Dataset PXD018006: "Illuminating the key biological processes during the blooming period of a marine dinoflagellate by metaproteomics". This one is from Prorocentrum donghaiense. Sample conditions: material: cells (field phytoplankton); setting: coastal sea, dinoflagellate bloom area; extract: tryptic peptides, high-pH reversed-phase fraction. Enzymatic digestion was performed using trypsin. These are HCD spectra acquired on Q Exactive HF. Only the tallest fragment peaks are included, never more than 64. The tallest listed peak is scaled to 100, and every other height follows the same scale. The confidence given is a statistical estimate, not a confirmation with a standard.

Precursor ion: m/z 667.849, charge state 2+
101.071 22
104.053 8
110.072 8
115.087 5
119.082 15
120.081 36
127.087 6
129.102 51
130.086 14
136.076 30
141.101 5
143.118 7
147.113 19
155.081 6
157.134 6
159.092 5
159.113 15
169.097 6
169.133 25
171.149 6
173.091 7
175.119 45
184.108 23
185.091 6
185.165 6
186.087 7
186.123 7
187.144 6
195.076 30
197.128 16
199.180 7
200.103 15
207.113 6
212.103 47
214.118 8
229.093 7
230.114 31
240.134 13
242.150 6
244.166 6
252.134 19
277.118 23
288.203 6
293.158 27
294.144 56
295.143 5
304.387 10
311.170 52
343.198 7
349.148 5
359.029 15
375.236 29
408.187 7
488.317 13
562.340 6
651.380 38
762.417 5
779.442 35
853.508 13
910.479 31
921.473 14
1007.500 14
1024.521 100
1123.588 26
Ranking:
* NPVNMQYLSIR	almost certain, 99%
Modified residues: none
Formula: C58H95N17O17S
Matched intensity: 61%
Measured neutral mass: 1333.683 Da
Fragment matches: 101.071 imm Q | 104.053 imm M | 136.076 imm Y | 169.133 int PV-CO | 175.119 y1 | 184.108 a2 | 186.123 int VN-CO | 195.076 b2-NH3 | 197.128 int PV | 212.103 b2 | 214.118 int VN | 288.203 y2 | 293.158 b3-H2O | 294.144 b3-NH3 | 311.170 b3 | 375.236 y3 | 408.187 b4-NH3 | 488.317 y4 | 651.380 y5 | 762.417 y6-NH3 | 779.442 y6 | 910.479 y7 | 1007.500 y8-NH3 | 1024.521 y8 | 1123.588 y9